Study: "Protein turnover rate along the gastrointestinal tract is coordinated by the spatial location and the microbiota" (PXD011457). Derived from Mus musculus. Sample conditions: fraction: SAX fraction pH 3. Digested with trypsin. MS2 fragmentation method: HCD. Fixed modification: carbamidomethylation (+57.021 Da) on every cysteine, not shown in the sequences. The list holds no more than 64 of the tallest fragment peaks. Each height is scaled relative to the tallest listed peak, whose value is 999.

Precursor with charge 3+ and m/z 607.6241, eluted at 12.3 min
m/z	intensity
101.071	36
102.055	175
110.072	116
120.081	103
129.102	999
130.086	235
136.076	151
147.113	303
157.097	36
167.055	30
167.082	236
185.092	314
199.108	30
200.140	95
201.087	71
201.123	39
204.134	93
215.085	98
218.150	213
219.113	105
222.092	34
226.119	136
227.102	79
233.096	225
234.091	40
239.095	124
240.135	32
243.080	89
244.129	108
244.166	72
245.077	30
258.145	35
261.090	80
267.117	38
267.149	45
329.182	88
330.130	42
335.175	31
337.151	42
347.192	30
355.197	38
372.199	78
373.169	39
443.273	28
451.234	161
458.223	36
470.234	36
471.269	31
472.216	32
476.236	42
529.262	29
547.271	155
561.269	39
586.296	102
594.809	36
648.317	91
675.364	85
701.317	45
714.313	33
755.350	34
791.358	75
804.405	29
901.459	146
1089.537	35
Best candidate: EMEDKVTSPEKAEEAK - 99%
Modifications: none
Chemical formula: C75H125N19O31S
Error: -0.3 ppm
Share of listed intensity explained: 56%
Bond coverage: 11 of 15
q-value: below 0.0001
Source protein: cAMP-regulated phosphoprotein 19 (Arpp19, P56212)
Protein positions: 16-31
Order taken from the database: E1-M2, E3-K5, T7-S8
Peak labels: 129.102 (y1-H2O), 147.113 (y1), 130.086 (y1-NH3), 233.096 (a2), 218.150 (y2), 102.055 (a1), 451.234 (y8²⁺), 547.271 (y5), 901.459 (y8), 586.296 (y11-NH3²⁺), 200.140 (y2-H2O), 243.080 (b2-H2O), 329.182 (y3-H2O), 675.364 (y6), 261.090 (b2), 330.130 (int(AEE)), 476.236 (y4), 373.169 (int(EDK)), 201.123 (y2-NH3), 355.197 (int(PEK)), 458.223 (y4-H2O), 594.809 (y11²⁺), 1089.537 (y10), 714.313 (b6-H2O), 347.192 (y3), 529.262 (y5-H2O), 804.405 (y7)